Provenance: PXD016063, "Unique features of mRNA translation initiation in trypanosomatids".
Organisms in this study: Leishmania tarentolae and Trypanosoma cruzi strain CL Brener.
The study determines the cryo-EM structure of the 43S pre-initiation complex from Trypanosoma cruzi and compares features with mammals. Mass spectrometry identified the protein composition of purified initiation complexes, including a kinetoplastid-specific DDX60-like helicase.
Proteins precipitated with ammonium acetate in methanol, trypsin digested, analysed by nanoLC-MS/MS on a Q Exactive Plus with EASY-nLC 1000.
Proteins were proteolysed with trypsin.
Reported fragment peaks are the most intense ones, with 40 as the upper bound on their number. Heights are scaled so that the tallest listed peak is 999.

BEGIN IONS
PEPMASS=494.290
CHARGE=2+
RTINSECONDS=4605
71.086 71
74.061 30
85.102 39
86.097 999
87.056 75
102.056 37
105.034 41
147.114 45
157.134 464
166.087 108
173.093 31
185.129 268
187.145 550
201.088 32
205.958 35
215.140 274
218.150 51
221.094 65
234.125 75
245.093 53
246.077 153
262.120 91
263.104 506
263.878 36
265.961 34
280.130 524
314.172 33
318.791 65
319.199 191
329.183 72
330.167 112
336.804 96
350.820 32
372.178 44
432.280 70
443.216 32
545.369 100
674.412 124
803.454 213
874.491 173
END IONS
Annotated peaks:
147.114 y(1) +K
218.150 y(2) +A
319.199 y(3) +T
432.280 y(4) +L
545.369 y(5) +L
674.412 y(6) +E
803.454 y(7) +E
874.491 y(8) +A
185.129 b(2) +LA
314.172 b(3) +E
443.216 b(4) +E
157.134 a(2)
173.093 int. TA
187.145 int. LT-CO
201.088 int. AE
215.140 int. LT
372.178 int. EEL
74.061 T immonium
86.097 L/I immonium
102.056 E immonium
Interpretation: LAEELLTAK
Probability correct: 99%
Other possibilities: n/a
Molecular formula: C44H78N10O15; Bonds covered: 8 of 8; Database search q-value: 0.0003; Observed mass: 986.565 Da; Residues the ladder does not order: none